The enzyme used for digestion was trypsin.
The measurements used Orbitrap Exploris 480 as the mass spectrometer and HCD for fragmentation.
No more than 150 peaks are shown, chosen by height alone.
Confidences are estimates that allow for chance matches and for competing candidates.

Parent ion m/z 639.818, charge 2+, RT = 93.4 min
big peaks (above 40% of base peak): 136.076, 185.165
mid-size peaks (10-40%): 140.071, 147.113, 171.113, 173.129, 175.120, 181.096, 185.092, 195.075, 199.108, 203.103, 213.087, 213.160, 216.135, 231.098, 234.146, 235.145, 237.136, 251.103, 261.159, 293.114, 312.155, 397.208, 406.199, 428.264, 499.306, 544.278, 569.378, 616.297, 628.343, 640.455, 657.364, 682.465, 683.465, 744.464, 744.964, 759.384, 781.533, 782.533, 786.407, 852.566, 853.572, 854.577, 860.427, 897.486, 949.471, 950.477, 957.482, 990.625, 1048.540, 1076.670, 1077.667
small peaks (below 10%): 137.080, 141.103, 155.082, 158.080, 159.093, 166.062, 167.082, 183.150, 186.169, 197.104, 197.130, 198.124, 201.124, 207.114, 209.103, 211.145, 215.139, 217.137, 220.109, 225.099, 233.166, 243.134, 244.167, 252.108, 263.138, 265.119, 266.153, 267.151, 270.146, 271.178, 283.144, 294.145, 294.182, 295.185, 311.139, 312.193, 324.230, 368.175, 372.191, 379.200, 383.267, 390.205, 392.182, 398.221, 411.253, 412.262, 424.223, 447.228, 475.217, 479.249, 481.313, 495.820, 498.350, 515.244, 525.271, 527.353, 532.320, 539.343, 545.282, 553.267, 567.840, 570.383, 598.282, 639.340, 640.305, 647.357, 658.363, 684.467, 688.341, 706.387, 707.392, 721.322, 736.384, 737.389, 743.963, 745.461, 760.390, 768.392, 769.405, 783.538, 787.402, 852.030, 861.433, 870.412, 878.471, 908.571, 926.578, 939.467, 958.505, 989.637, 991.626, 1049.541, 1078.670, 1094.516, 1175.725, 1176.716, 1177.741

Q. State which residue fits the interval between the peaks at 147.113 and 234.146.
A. The gap equals 87.033 and corresponds to serine (S), which has a residue mass of 87.032.

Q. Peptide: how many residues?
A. The peptide is 10 residues long.

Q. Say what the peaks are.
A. 147.113 y1+ | 234.146 y2+ | 397.208 y3+ | 544.278 y4+ | 657.364 y5+ | 786.407 y6+ | 949.471 y7+ | 1048.540 y8+ | 231.098 b2+ | 216.135 y2-H2O+ | 379.200 y3-H2O+ | 768.392 y6-H2O+ | 213.087 b2-H2O+ | 312.155 b3-H2O+ | 475.217 b4-H2O+ | 203.103 a2+ | 372.191 internal ELF-H2O | 390.205 internal ELF | 392.182 internal VYE | 406.199 internal YEL | 424.223 internal LFY | 553.267 internal YELF | 136.076 Y immonium | 137.080 Y immonium isotope | 217.137 y2-H2O+ isotope | 545.282 y4+ isotope | 658.363 y5+ isotope | 950.477 y7+ isotope | 1049.541 y8+ isotope

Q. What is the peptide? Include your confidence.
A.
1. ETVYELFYSK [0.99]
Probable second peptide in the scan: VHMFTPFTPTMEAPGVR [z=3] - 175.120 y1+ | 237.136 b2+ | 368.175 b3+ | 428.264 y4+ | 515.244 b4+ | 616.297 b5+ | 628.343 y6+ | 759.384 y7+ | 860.427 y8+ | 957.482 y9+